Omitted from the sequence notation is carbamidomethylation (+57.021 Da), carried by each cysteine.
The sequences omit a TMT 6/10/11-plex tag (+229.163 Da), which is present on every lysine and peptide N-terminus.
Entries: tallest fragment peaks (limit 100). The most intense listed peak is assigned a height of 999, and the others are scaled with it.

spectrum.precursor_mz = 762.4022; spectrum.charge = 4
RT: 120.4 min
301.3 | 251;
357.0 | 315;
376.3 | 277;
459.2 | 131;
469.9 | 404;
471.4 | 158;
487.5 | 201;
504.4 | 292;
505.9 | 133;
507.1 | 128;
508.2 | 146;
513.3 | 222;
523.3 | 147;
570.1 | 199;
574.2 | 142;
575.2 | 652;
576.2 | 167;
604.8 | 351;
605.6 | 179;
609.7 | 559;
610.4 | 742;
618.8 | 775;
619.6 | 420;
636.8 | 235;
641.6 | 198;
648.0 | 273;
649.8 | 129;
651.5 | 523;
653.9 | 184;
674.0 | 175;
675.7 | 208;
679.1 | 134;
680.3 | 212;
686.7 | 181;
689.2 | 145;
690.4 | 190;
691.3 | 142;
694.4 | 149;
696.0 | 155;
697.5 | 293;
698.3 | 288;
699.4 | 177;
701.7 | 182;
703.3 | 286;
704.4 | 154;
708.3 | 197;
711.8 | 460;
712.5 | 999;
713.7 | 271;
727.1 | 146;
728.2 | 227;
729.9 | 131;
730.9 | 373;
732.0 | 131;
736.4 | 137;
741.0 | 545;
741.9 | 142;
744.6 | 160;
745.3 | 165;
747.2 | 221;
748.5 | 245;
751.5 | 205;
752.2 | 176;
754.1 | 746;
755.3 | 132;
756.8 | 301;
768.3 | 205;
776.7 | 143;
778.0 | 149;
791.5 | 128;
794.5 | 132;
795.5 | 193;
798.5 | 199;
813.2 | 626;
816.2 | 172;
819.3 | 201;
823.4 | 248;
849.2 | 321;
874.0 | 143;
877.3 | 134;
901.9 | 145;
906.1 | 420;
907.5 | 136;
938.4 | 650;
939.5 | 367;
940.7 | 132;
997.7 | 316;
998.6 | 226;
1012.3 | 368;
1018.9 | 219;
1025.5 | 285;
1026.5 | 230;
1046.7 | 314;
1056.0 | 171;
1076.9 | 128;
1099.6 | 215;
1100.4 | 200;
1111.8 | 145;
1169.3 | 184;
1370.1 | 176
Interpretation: SAYNEAFSHWIPIYISPEHAQK
Estimated probability: 0.99
Modifications: only the fixed ones | Precursor error: +1.4 ppm | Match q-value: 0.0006 | Organism: Paratrimastix pyriformis | Measured neutral mass: 3045.580 Da
Marked peaks:
y1	376.3
y6 2+	469.9
y2	504.4
y7 2+	513.3
a3	523.3
y3	575.2
y3 isotope	576.2
b9 2+	618.8
y9 2+	651.5
b10 2+	711.8
y4	712.5
y11 2+	756.8
b11 2+	768.3
y12 2+	813.2
y13 2+	906.1
y6	938.4
y6 isotope	939.5
b7	1012.3
y7	1025.5
y7 isotope	1026.5

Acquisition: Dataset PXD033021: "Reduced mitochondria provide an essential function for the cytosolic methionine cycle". Organism of origin: Paratrimastix pyriformis. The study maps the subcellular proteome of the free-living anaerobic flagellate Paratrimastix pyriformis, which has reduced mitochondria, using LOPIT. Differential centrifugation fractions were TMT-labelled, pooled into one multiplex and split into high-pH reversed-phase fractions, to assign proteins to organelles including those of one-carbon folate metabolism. Digestion of the proteins employed trypsin. For these measurements the instrument was Orbitrap Fusion and fragmentation was done by CID. Fragments were measured at unit resolution, so match them within 0.5 m/z.